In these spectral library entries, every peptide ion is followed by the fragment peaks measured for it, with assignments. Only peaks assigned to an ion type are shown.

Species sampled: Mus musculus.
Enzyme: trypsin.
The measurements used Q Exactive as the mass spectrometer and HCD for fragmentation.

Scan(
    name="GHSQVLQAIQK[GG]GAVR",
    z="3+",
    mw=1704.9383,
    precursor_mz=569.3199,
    data=[
    (167.093, 18, "a2"),
    (175.119, 27, "y1"),
    (195.087, 46, "b2"),
    (216.098, 18, "internal SQ"),
    (242.150, 12, "internal LQ"),
    (274.186, 4, "y2"),
    (282.120, 8, "b3"),
    (311.668, 10, "b6 2+"),
    (313.186, 3, "internal LQA"),
    (315.166, 13, "internal SQV"),
    (322.695, 4, "y5 2+"),
    (345.222, 8, "y3"),
    (371.204, 3, "internal QK[GG]"),
    (375.697, 12, "b7 2+"),
    (378.213, 16, "y6-NH3 2+"),
    (386.724, 7, "y6 2+"),
    (392.166, 3, "b4-H2O"),
    (402.246, 55, "y4"),
    (410.177, 12, "b4"),
    (411.216, 14, "b8 2+"),
    (443.265, 8, "y7 2+"),
    (481.249, 9, "a5"),
    (509.247, 44, "b5"),
    (604.319, 8, "b6-H2O"),
    (622.332, 31, "b6"),
    (627.348, 3, "y5-NH3"),
    (644.381, 48, "y5"),
    (750.394, 18, "b7"),
    (755.413, 18, "y6-NH3"),
    (772.441, 100, "y6"),
    (803.409, 8, "b8-H2O"),
    (821.425, 40, "b8"),
    (885.526, 33, "y7"),
    (934.502, 8, "b9"),
    (956.559, 37, "y8"),
    (1062.564, 3, "b10"),
    (1067.602, 3, "y9-NH3"),
    (1084.623, 16, "y9"),
    (1197.705, 11, "y10")
]
)
Posterior probability: 0.99